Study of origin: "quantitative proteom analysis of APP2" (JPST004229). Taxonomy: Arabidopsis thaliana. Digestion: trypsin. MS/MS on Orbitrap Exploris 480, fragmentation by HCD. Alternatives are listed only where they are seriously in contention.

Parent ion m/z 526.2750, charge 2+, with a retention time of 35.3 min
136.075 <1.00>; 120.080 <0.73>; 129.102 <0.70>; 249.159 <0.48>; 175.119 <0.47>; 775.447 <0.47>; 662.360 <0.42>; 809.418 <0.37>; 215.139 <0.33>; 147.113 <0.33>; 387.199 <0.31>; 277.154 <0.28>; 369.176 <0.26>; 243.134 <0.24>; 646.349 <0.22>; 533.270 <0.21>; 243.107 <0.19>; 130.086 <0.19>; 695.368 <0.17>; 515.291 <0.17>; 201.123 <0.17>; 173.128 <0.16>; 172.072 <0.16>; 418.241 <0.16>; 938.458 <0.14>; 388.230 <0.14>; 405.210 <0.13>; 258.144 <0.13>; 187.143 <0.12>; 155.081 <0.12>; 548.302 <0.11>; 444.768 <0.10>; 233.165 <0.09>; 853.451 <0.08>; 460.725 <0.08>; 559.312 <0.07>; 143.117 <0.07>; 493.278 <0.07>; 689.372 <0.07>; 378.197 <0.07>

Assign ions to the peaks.
136.08 imm. Y; 175.12 y1; 215.14 a2; 243.13 b2; 378.20 a3; 405.21 y6^2; 418.24 y3; 460.73 y7-H2O^2; 533.27 y4; 646.35 y5; 809.42 y6; 938.46 y7

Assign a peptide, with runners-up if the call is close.
LEYLDKDR
Reliability: almost certain, 99%

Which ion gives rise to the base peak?
The annotation at m/z 136.075 is imm. Y, which stands for the immonium ion of tyrosine.

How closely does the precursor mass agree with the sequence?
The calculated m/z is 526.2746, so the error is +0.8 ppm.

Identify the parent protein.
ATP-dependent zinc metalloprotease FTSH 2, chloroplastic (FTSH2, O80860), residues 98 to 105; it is shared, with other genes numbering 3.

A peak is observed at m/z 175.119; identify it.
The ion y1 gives the peak at m/z 175.119; it corresponds to the last residue (R), charge 1+.